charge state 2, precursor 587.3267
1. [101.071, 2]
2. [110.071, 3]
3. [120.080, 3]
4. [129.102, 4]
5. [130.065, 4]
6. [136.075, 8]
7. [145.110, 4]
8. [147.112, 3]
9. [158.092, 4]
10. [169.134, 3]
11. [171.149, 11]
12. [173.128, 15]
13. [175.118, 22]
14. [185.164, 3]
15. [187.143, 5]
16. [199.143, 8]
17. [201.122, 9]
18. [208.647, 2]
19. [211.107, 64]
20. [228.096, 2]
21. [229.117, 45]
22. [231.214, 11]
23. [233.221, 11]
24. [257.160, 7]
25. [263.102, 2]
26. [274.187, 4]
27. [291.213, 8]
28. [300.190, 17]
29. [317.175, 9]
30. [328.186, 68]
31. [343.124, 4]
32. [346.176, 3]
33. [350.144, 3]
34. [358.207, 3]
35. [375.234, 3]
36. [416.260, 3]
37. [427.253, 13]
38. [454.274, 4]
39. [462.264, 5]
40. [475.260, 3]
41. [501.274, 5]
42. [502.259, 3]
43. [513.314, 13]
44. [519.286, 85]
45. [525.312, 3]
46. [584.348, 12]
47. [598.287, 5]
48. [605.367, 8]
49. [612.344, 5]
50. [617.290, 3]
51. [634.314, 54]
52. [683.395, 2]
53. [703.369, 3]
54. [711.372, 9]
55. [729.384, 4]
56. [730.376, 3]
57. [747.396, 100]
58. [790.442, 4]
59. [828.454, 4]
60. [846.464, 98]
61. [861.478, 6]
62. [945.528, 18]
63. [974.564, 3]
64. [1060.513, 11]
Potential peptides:
#1 [+42.0106]-SVVVLDGSTVR | 0.99
Elemental formula: C50H88N14O18
Explained intensity: 76%
Backbone bonds with an ion: 9 of 10
Residues whose order the peaks leave open: S1-V2
Fragment matches:
m/z 158.092: y1-NH3
m/z 171.149: internal-VV-CO
m/z 175.118: y1
m/z 199.143: internal-VV
m/z 201.122: a2
m/z 211.107: b2-H2O
m/z 229.117: b2
m/z 257.160: y2-NH3
m/z 274.187: y2
m/z 300.190: a3
m/z 328.186: b3
m/z 358.207: y3-NH3
m/z 375.234: y3
m/z 427.253: b4
m/z 462.264: y4
m/z 501.274: y5-H2O
m/z 502.259: y5-NH3
m/z 519.286: y5
m/z 617.290: y6-NH3
m/z 634.314: y6
m/z 729.384: y7-H2O
m/z 730.376: y7-NH3
m/z 747.396: y7
m/z 828.454: y8-H2O
m/z 846.464: y8
m/z 945.528: y9

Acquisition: The study's record names Triticum aestivum and Triticum turgidum subsp. durum. Experimental condition: material: wholemeal flour (grain); extract: total extractable protein (50% 1-propanol, Tris-HCl, DTT), tryptic peptides; itraq mix: control cultivar (114, 116) and ATI-silenced line (115, 117). enzyme=trypsin. Data acquired on Q Exactive HF.